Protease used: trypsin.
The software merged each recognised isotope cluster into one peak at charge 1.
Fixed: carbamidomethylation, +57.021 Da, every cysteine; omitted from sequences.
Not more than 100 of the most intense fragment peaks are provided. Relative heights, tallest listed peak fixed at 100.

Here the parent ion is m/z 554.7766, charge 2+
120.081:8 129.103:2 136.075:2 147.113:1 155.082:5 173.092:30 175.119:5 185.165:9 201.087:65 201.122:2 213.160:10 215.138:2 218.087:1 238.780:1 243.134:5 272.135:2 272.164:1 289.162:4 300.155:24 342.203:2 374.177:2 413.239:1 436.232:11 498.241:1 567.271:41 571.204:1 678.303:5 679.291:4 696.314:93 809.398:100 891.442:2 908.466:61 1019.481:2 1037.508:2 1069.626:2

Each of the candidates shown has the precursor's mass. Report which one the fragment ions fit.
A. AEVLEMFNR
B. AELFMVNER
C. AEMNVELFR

A

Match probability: 0.99
Assignments:
imm F 120.081
a2 173.092
y1 175.119
internal VL-CO 185.165
b2 201.087
internal VL 213.160
internal LE-CO 215.138
internal LE 243.134
y2-NH3 272.135
a3 272.164
y2 289.162
b3 300.155
internal EVL 342.203
internal LEM 374.177
b4 413.239
y3 436.232
y4 567.271
y5-H2O 678.303
y5-NH3 679.291
y5 696.314
y6 809.398
y7-NH3 891.442
y7 908.466
y8 1037.508